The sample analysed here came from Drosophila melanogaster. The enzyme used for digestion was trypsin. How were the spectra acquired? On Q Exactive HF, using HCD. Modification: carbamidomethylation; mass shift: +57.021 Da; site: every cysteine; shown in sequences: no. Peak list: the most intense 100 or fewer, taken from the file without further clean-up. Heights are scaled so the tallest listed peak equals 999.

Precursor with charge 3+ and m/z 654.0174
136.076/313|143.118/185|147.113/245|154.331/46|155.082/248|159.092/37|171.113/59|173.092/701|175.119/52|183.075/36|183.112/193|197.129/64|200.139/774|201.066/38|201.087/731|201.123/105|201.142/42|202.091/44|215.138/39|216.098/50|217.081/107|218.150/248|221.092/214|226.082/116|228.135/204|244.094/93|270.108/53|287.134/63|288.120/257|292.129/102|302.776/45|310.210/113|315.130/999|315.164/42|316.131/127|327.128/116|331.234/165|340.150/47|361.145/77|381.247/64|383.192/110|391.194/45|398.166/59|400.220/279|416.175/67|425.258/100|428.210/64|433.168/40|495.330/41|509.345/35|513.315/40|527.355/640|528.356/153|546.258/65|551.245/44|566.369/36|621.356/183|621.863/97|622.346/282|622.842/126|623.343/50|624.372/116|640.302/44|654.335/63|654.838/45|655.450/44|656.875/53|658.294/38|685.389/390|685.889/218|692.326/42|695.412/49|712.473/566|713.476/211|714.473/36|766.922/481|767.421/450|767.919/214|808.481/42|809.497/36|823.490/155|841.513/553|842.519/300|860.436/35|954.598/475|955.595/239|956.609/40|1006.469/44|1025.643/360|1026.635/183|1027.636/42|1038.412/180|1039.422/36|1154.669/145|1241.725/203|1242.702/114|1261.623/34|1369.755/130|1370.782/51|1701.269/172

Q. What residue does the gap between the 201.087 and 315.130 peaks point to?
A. Gap: 114.043 | Match: asparagine (N) | Residue mass: 114.043

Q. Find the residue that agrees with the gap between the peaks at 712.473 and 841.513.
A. The spacing of 129.040 matches glutamate (E), whose residue mass is 129.043.

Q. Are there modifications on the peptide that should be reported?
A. No, none to report.

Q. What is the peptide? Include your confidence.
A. AENIYGASEALEGKPVLAK (prob. 99%)

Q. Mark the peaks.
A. {"147.113": "y1", "218.150": "y2", "331.234": "y3", "527.355": "y5", "712.473": "y7", "841.513": "y8", "954.598": "y9", "1025.643": "y10", "513.315": "y10^2+", "1154.669": "y11", "1241.725": "y12", "621.356": "y12^2+", "656.875": "y13^2+", "1369.755": "y14", "685.389": "y14^2+", "766.922": "y15^2+", "201.087": "b2", "315.130": "b3", "428.210": "b4", "200.139": "y2-H2O", "201.123": "y2-NH3", "183.075": "b2-H2O", "173.092": "a2", "287.134": "a3", "400.220": "a4", "197.129": "internal PV", "216.098": "internal GAS", "217.081": "internal SE", "221.092": "internal YG", "226.082": "internal EN-H2O", "228.135": "internal NI", "244.094": "internal EN", "270.108": "internal ASE-H2O", "288.120": "internal ASE", "292.129": "internal YGA", "310.210": "internal PVL", "315.164": "internal EGK", "381.247": "internal PVLA", "136.076": "immonium Y", "202.091": "b2 13C", "316.131": "b3 13C", "528.356": "y5 13C", "621.863": "y12^2+ 13C", "685.889": "y14^2+ 13C", "713.476": "y7 13C", "714.473": "y7 13C2", "767.421": "y15^2+ 13C", "767.919": "y15^2+ 13C2", "842.519": "y8 13C", "955.595": "y9 13C"}

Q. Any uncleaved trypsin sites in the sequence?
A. Count: 0.

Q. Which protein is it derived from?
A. Bent, isoform F (bt, D1YSG0), residues 6335 to 6353.

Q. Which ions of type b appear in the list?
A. b2, b3 and b4.

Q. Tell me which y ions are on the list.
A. y1, y2, y3, y5, y7, y8, y9, y10, y11, y12, y13, y14 and y15.